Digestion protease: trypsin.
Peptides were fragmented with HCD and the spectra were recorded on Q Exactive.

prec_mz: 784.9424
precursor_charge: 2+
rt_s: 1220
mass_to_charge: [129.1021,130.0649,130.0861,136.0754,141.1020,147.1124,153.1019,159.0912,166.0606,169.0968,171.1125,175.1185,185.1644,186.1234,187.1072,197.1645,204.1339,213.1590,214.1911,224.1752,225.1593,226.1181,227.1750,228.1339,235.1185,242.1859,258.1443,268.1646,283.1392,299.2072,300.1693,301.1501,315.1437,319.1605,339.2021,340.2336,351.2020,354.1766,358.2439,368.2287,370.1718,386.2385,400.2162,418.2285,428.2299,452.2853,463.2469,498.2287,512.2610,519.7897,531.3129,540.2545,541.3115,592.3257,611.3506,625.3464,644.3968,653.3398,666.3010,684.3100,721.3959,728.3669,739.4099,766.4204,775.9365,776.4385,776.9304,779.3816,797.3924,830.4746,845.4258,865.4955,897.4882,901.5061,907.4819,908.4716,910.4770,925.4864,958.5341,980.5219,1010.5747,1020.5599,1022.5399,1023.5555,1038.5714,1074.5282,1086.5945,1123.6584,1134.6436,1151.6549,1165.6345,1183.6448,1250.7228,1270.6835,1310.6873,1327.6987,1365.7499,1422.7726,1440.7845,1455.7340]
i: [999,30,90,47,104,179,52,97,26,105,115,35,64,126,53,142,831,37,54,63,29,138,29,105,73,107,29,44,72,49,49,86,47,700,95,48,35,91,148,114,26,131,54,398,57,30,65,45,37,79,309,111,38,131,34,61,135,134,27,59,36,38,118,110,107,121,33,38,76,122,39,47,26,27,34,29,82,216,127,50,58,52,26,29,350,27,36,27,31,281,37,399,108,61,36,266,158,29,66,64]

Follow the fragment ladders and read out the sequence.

At charge 2+, a precursor m/z of 784.9424 gives a neutral mass of 1567.870 Da.

With water plus a proton (19.018) as the starting point, the y ladder from the C-terminus reads:
y1 147.1124: +128.0946 = K
y2 204.1339: +57.0215 = G
y3 319.1605: +115.0266 = D
y4 418.2285: +99.0680 = V
y5 531.3129: +113.0844 = L/I
y6 644.3968: +113.0839 = L/I
y7 830.4746: +186.0778 = W
y8 901.5061: +71.0315 = A
y9 958.5341: +57.0280 = G
y10 1086.5945: +128.0604 = Q
y11 1183.6448: +97.0503 = P
y12 1270.6835: +87.0387 = S
y13 1327.6987: +57.0152 = G
y14 1440.7845: +113.0858 = L/I
Delta mass, final y ion to intact peptide (MH+): 128.09 = K

The b series goes from the N-terminus, and its starting value is a proton (1.007):
b2 242.1859: +241.1786 = a gap that may be K + L/I (this step gives no order)
b3 299.2072: +57.0213 = G
b4 386.2385: +87.0313 = S
b6 611.3506: +225.1121 = a gap that may be P + Q (this step gives no order)
b(n) 739.4099: +128.0593 = a gap that may be Q, or A + G (this step gives no order)
b(n) 925.4864: +186.0765 = W
b(n) 1038.5714: +113.0850 = L/I
b(n) 1151.6549: +113.0835 = L/I
b(n) 1250.7228: +99.0679 = V
b(n) 1365.7499: +115.0271 = D
b(n) 1422.7726: +57.0227 = G
Remainder from the last b ion to MH+ minus water: 128.09 = K

The spectrum is assigned to KIGSPQGAWIIVDGK, calculated mass 1567.872 Da. The steps do not tell L from I, so the letters chosen there are not shown by the ladders.

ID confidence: 99%
Assigned peaks: y1-H2O+ at 129.1021, y1-NH3+ at 130.0861, y1+ at 147.1124, imm(W) at 159.0912, internal IG at 171.1125, internal IV-CO at 185.1644, y2-H2O+ at 186.1234, y2-NH3+ at 187.1072, y2+ at 204.1339, internal IV at 213.1590, a2+ at 214.1911, b2-H2O+ at 224.1752, b2-NH3+ at 225.1593, internal PQ at 226.1181, internal II at 227.1750, b2+ at 242.1859, internal IGS at 258.1443, internal PQG at 283.1392, b3+ at 299.2072, internal WI at 300.1693, y3-H2O+ at 301.1501, internal GAW at 315.1437, y3+ at 319.1605, internal PQGA at 354.1766, a4+ at 358.2439, b4-H2O+ at 368.2287, internal GSPQ at 370.1718, b4+ at 386.2385, y4-H2O+ at 400.2162, y4+ at 418.2285, internal GAWI at 428.2299, b9++ at 463.2469, b10++ at 519.7897, y5+ at 531.3129, internal PQGAW at 540.2545, y11++ at 592.3257, b6+ at 611.3506, y6+ at 644.3968, internal PQGAWI at 653.3398, b8-H2O+ at 721.3959, b8+ at 739.4099, parent-H2O++ at 775.9365, parent-H2O++ isotope at 776.4385, y7+ at 830.4746, a9+ at 897.4882, y8+ at 901.5061, b9-H2O+ at 907.4819, b9+ at 925.4864, y9+ at 958.5341, a10+ at 1010.5747, b10-H2O+ at 1020.5599, b10+ at 1038.5714, y10+ at 1086.5945, a11+ at 1123.6584, b11+ at 1151.6549, y11-H2O+ at 1165.6345, y11+ at 1183.6448, b12+ at 1250.7228, y12+ at 1270.6835, y13+ at 1327.6987, b13+ at 1365.7499, b14+ at 1422.7726, y14+ at 1440.7845